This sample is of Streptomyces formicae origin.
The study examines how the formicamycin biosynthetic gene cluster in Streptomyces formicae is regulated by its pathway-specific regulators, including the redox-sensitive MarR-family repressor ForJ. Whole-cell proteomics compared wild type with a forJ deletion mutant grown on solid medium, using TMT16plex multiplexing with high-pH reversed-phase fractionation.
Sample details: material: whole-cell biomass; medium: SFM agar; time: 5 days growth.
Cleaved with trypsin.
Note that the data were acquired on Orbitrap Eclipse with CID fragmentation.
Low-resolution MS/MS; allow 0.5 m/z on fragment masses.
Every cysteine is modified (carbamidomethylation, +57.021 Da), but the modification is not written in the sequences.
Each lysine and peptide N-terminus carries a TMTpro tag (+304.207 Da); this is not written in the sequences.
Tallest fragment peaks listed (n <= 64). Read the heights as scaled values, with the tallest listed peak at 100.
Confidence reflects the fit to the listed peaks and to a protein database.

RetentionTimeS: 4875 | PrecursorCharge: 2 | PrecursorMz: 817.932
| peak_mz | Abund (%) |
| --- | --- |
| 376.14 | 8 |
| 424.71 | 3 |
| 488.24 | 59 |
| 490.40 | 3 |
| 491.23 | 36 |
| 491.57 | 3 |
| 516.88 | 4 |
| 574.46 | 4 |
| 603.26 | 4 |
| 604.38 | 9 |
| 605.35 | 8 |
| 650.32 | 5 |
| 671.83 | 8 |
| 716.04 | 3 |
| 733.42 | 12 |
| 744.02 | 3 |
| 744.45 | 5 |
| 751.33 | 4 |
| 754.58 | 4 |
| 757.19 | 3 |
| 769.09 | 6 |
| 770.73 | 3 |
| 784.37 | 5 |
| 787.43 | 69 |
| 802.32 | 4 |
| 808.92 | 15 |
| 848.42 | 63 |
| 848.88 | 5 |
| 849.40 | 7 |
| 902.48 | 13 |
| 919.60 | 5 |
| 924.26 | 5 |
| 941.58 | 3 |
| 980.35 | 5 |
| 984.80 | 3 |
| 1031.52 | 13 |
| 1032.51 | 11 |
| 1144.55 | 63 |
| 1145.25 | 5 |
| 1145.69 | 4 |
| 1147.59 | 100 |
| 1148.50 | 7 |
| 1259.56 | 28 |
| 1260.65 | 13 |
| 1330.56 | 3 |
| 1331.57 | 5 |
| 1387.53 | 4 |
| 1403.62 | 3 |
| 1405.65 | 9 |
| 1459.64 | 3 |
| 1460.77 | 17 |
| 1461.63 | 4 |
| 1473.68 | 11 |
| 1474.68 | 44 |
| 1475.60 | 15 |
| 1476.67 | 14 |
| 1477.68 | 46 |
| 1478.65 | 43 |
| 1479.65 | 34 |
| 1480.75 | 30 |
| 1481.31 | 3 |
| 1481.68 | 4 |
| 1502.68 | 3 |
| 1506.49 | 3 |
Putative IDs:
1) ADIEDALDLAER	99%
Formula: C63[13C]7H116N16[15N]2O26
Calculated mass: 1633.8484 Da
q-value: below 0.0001
Protein's organism: Streptomyces formicae
Measured neutral mass: 1633.849 Da
Residues whose order the peaks leave open: L9-A10
Explained peaks:
m/z 376.14: b1
m/z 488.24: y4
m/z 491.23: b2
m/z 603.26: y5
m/z 604.38: b3
m/z 733.42: b4
m/z 787.43: y7
m/z 808.92: p-H2O++
m/z 848.42: b5
m/z 902.48: y8
m/z 919.60: b6
m/z 1031.52: y9
m/z 1144.55: y10
m/z 1147.59: b8
m/z 1148.50: b8 iso1
m/z 1259.56: y11
m/z 1331.57: b10
m/z 1460.77: b11
m/z 1461.63: b11 iso1